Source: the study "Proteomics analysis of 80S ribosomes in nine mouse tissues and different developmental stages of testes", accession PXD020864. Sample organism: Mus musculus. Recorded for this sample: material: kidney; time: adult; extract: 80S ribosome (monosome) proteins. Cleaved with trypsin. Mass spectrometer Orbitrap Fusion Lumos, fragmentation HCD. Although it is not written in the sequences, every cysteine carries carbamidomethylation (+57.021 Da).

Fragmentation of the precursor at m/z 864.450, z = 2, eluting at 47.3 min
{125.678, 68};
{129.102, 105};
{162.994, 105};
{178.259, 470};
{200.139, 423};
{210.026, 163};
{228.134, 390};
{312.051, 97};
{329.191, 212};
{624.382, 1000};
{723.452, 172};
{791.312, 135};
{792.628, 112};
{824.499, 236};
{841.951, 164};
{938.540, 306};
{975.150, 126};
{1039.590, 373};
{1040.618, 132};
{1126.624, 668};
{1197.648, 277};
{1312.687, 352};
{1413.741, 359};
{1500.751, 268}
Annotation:
329.19: y3
624.38: y6
723.45: y7
824.50: y8
938.54: y9
1039.59: y10
1126.62: y11
1197.65: y12
1312.69: y13
1413.74: y14
1500.75: y15
228.13: b2
200.14: a2
Best match: NLSTDASTNTVPVVGPR
Assignment confidence: very strong, 99%
Modified residues: none | Molecular formula: C72H122N22O27 | Explained intensity: 75% | Backbone bonds with an ion: 11 of 16 | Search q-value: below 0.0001 | Protein: La-related protein 4B (Larp4b, Q6A0A2) | Protein's organism: Mus musculus